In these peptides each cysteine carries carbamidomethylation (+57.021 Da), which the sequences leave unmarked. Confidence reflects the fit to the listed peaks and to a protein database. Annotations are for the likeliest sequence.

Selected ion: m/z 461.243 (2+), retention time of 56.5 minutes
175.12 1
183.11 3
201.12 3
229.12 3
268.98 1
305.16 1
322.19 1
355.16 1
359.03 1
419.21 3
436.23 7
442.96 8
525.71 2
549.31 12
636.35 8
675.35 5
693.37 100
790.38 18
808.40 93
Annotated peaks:
mz,ion
175.12,y1 +R
322.19,y2 +F
436.23,y3 +N
549.31,y4 +I
636.35,y5 +S
693.37,y6 +G
808.40,y7 +D
229.12,b2 +LD
305.16,y2-NH3
419.21,y3-NH3
675.35,y6-H2O
790.38,y7-H2O
355.16,b4-H2O
201.12,a2
Likeliest peptide: LDGSINFR
ID confidence: confident
Modified residues: none
Matched intensity: 94%
Protein match: Collagen alpha-3(VI) chain (COL6A3, P12111)
Taxon: Homo sapiens
Precursor neutral mass: 920.471 Da
Residues the ladder does not order: none

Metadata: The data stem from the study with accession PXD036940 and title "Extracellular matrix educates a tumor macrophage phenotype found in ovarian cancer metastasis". Sample source (organism): Homo sapiens. The proteins were cleaved with trypsin. Instrument | Q Exactive.